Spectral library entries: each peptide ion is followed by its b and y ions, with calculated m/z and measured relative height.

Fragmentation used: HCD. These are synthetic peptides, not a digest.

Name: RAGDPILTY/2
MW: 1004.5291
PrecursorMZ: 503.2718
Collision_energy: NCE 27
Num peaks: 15
182.08 45 y1
228.15 1 b2
249.13 1 b5^2
283.13 100 y2
285.17 1 b3
305.67 8 b6^2
362.21 20 b7^2
396.21 7 y3
400.19 26 b4
412.73 31 b8^2
497.25 9 b5
606.35 1 y5
610.33 57 b6
723.41 69 b7
824.46 18 b8

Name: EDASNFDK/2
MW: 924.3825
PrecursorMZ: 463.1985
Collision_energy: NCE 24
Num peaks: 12
147.11 22 y1
245.08 16 b2
262.14 38 y2
305.65 5 y5^2
316.11 2 b3
341.16 24 y6^2
398.68 5 y7^2
409.21 48 y3
523.25 67 y4
610.28 100 y5
681.32 62 y6
796.35 14 y7

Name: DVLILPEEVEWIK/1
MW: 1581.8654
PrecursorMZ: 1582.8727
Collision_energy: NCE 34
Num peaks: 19
147.11 3 y1
215.10 29 b2
260.20 5 y2
328.19 100 b3
441.27 51 b4
446.28 15 y3
554.35 11 b5
575.32 15 y4
651.41 1 b6
674.39 9 y5
803.43 5 y6
909.49 2 b8
932.47 1 y7
1008.56 2 b9
1029.53 37 y8
1137.60 2 b10
1142.61 8 y9
1255.69 2 y10
1368.78 1 y11

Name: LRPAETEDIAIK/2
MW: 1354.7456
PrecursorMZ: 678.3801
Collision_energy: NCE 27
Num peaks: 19
147.11 51 y1
260.20 37 y2
270.19 29 b2
331.23 21 y3
444.32 48 y4
456.72 20 b8^2
513.27 37 b9^2
543.79 11 y10^2
548.79 37 b10^2
559.34 5 y5
567.32 7 b5
605.33 4 b11^2
789.44 5 y7
797.42 7 b7
912.44 87 b8
1025.53 25 b9
1086.57 45 y10
1096.56 100 b10
1209.65 57 b11

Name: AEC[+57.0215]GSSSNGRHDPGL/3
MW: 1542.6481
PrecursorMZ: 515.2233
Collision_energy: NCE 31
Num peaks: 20
132.10 2 y1
189.12 1 y2
201.09 38 b2
286.18 74 y3
361.12 7 b3
401.20 8 y4
433.22 2 y8^2
476.73 8 y9^2
520.25 15 y10^2
563.77 18 y11^2
592.28 71 y12^2
629.75 2 b12^2
672.29 100 y13^2
736.81 4 y14^2
751.38 6 y7
865.43 5 y8
952.46 7 y9
1039.49 7 y10
1126.52 4 y11
1183.55 1 y12

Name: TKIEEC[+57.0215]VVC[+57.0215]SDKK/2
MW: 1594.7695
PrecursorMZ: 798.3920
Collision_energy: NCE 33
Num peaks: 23
147.11 15 y1
230.15 100 b2
275.21 52 y2
343.23 50 b3
390.23 8 y3
472.28 13 b4
477.27 17 y4
562.76 10 y9^2
601.32 9 b5
637.30 41 y5
683.82 11 y11^2
736.37 34 y6
747.87 14 y12^2
761.35 4 b6
835.43 17 y7
860.42 12 b7
959.49 11 b8
995.46 34 y8
1119.52 4 b9
1124.51 31 y9
1253.55 51 y10
1321.58 12 b11
1366.63 54 y11

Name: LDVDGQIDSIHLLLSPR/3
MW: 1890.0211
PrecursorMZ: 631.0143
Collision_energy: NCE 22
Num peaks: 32
229.12 53 b2
272.17 2 y2
328.19 15 b3
359.20 7 y3
418.26 5 y7^2
443.21 15 b4
472.29 5 y4
474.80 1 y8^2
500.24 2 b5
518.32 8 y9^2
575.83 20 y10^2
585.37 5 y5
597.29 3 b11^2
628.29 6 b6
632.37 32 y11^2
653.84 3 b12^2
696.40 9 y12^2
698.46 4 y6
710.38 2 b13^2
724.91 60 y13^2
741.38 3 b7
766.92 1 b14^2
782.43 100 y14^2
831.96 82 y15^2
835.51 3 y7
856.40 2 b8
889.48 32 y16^2
943.44 1 b9
948.60 1 y8
1035.63 1 y9
1150.66 1 y10
1263.74 1 y11

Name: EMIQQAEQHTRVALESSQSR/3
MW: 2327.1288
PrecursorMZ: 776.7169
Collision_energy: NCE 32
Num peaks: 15
175.12 22 y1
261.09 42 b2
564.27 14 y5
617.33 20 y11^2
676.82 10 b11^2
685.86 25 y12^2
749.89 26 y13^2
806.40 19 y7
814.41 54 y14^2
849.93 89 y15^2
877.44 14 y8
913.96 100 y16^2
969.97 39 b17^2
977.99 72 y17^2
1034.53 42 y18^2

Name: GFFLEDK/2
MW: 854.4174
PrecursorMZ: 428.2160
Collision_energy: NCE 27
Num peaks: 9
147.11 5 y1
205.10 21 b2
262.14 21 y2
326.17 11 y5^2
352.17 5 b3
391.18 19 y3
399.71 2 y6^2
504.27 37 y4
651.33 100 y5

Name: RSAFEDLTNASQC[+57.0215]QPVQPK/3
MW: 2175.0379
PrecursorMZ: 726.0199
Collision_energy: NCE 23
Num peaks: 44
147.11 5 y1
158.09 1 b3^2
244.17 100 y2
284.68 3 y5^2
315.18 1 b3
353.66 1 b6^2
372.22 19 y3
410.20 5 b7^2
428.72 8 y7^2
460.73 9 b8^2
462.25 3 b4
471.29 2 y4
492.75 5 y8^2
517.75 8 b9^2
536.27 10 y9^2
553.27 42 b10^2
568.35 59 y5
571.78 4 y10^2
591.29 6 b5
596.78 8 b11^2
628.81 4 y11^2
660.81 4 b12^2
696.40 13 y6
706.32 15 b6
740.83 14 b13^2
804.86 11 b14^2
819.40 20 b7
853.38 5 b15^2
856.43 35 y7
902.92 12 b16^2
920.45 17 b8
966.95 22 b17^2
966.96 22 y17^2
984.49 16 y8
1015.47 1 b18^2
1034.49 14 b9
1071.53 21 y9
1105.53 18 b10
1142.56 5 y10
1192.56 10 b11
1256.61 3 y11
1320.62 10 b12
1480.65 3 b13
1608.71 10 b14

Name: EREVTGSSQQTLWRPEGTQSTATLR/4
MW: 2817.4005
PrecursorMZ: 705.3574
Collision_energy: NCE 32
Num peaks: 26
175.12 19 y1
389.25 7 y3
415.19 7 b3
460.29 15 y4
514.26 17 b4
551.76 6 b10^2
561.34 15 y5
580.80 5 y11^2
602.28 11 b11^2
615.31 29 b5
648.37 42 y6
658.85 23 y12^2
672.33 24 b6
751.89 100 y13^2
759.36 34 b7
776.43 11 y7
808.43 82 y14^2
829.92 7 b14^2
846.40 31 b8
858.96 96 y15^2
922.98 59 y16^2
934.50 12 y9
974.45 24 b9
1022.00 7 b18^2
1102.51 9 b10
1160.59 18 y11